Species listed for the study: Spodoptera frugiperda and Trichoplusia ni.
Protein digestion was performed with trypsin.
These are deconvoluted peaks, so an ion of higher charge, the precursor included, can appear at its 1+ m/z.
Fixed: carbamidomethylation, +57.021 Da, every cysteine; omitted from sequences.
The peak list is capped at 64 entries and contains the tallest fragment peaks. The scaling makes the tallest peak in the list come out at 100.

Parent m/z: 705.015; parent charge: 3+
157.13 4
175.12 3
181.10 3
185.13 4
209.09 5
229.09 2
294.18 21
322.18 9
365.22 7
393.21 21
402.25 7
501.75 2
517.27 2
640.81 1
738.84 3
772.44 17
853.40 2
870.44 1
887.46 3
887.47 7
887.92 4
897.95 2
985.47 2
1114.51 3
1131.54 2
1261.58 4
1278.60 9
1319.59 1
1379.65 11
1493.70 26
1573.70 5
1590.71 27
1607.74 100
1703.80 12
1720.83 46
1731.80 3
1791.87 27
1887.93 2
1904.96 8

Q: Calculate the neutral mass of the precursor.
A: Neutral mass: 2112.023 Da; formula: (m/z − 1.00728) × 3.

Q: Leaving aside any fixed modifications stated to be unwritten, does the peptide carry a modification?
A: Yes, report cyclisation to pyroglutamate on the N-terminus.

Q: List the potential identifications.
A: [Gln->pyro-Glu]-QPIALNNTFEDDVRDNLR
Estimated probability: 99%
Not ruled out: none in contention

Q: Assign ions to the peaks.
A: 1607.74 y13, 1720.83 y14, 1590.71 y13-NH3, 1791.87 y15, 1493.70 y12, 294.18 a3, 393.21 b4, 772.44 y6, 1703.80 y14-NH3, 1379.65 y11, 322.18 b3, 1278.60 y10, 1904.96 y16, 887.47 y7, 402.25 y3, 365.22 a4, 209.09 b2, 887.92 y15-NH3^2, 185.13 internal IA, 1261.58 y10-NH3, 157.13 internal IA-CO, 181.10 a2, 738.84 y12-NH3^2, 175.12 y1, 1114.51 y9-NH3, 229.09 internal NN, 501.75 y8^2, 985.47 y8-NH3, 1887.93 y16-NH3, 517.27 y4, 1131.54 y9, 870.44 y7-NH3